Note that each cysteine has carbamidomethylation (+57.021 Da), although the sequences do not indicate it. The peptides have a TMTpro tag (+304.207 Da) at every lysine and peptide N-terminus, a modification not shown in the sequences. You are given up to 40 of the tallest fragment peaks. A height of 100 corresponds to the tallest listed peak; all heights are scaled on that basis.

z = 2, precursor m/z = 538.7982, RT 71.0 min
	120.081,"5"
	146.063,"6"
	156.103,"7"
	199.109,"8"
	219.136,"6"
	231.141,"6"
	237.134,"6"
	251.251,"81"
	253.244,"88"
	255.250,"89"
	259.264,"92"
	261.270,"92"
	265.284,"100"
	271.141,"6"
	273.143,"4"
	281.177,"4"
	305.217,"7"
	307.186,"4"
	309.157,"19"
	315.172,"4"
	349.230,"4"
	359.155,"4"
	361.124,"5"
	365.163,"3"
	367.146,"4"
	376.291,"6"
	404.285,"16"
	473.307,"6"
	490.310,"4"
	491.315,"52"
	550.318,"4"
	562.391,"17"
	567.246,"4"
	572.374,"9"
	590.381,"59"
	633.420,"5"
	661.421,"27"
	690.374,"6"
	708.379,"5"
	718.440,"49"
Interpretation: VSVAGPEN, 0.98
Molecular formula: C40[13C]7H78N10[15N]2O16 | Theoretical neutral mass: 1075.5834 Da | Mass error: -1.5 ppm | Taxon: Cricetulus griseus | Order taken from the database: P6-N8
Peak labels:
  590.38 b3+
  491.32 b2+
  718.44 b5+
  661.42 b4+
  562.39 a3+
  404.29 b1+
  572.37 b3-H2O+
  376.29 a1+
  473.31 b2-H2O+
  633.42 a4+
  359.16 y3+

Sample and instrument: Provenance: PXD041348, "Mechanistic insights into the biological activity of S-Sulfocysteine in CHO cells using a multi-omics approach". The sample analysed here came from Cricetulus griseus. Experimental condition: run type: fraction series; strain: CHO-K1 GS; material: cells; extract: tryptic peptides, high pH reversed-phase fraction; fraction: fraction 1. For digestion, trypsin was used. Source instrument: timsTOF Pro.